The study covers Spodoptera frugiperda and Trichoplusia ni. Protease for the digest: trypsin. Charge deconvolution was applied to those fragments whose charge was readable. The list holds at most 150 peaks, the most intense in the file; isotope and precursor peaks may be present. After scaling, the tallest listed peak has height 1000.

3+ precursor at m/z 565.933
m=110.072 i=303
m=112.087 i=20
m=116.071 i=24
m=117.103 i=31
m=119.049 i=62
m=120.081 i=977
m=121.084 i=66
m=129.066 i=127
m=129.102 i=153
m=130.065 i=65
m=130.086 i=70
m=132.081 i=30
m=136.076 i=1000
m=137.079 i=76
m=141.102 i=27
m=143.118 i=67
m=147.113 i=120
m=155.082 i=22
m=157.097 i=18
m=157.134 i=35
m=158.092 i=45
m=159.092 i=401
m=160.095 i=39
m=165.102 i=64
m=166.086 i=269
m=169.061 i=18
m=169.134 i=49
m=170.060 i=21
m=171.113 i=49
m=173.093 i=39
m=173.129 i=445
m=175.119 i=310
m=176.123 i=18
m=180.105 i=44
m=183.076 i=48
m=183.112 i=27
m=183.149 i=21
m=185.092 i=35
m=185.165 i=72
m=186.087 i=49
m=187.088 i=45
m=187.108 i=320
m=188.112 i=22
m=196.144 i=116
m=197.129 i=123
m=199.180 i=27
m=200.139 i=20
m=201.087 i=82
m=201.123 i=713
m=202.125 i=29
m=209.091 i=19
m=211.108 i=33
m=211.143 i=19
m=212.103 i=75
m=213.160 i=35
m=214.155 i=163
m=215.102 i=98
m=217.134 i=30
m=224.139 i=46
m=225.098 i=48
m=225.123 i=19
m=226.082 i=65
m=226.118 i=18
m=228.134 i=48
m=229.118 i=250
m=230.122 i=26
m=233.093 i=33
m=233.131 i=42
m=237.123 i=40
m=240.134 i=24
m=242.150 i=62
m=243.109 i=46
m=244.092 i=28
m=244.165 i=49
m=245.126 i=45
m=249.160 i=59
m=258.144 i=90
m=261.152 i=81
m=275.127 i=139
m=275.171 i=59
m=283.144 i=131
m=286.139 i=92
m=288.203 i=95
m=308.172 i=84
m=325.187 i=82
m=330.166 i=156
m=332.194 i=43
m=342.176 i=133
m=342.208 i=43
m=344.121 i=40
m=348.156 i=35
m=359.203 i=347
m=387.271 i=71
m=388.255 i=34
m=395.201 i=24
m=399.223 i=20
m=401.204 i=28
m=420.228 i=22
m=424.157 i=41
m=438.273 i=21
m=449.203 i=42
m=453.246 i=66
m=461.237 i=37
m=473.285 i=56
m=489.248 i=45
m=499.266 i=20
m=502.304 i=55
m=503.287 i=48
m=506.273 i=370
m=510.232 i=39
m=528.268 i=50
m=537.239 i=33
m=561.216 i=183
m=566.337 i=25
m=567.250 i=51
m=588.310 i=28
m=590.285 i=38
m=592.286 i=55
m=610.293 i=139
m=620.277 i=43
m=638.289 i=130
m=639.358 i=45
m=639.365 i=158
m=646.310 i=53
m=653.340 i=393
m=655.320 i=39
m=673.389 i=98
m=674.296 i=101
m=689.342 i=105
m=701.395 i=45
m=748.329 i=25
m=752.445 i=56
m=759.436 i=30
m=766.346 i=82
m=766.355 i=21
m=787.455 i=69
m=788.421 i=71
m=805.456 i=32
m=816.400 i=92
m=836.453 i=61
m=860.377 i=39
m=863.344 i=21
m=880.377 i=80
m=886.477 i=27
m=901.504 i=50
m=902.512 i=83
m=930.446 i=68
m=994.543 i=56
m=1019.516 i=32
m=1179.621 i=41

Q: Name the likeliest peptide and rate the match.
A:
- GLHSDGAQNYFFPSR (prob. 99%)

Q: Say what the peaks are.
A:
imm Y	136.076
imm F	120.081
y5	653.340
y4	506.273
y3	359.203
y1	175.119
imm H	110.072
a7	610.293
b6-H2O(2+)	275.127
y3-NH3	342.176
b7	638.289
y6	816.400
b3	308.172
b8	766.346
imm Y+i	137.079
y7	930.446
a2	143.118
imm F+i	121.084
b2	171.113
y1-NH3	158.092
y4-NH3	489.248
y2-NH3	245.126
y3(2+)	180.105
b7-H2O	620.277
b5	510.232
internal DGA	244.092
b4	395.201
imm R-NH3	112.087
y1+i	176.123

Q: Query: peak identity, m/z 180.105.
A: The ion at m/z 180.105 is y3(2+), corresponding to the last 3 residues (PSR), charge 2+.

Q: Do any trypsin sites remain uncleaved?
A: None.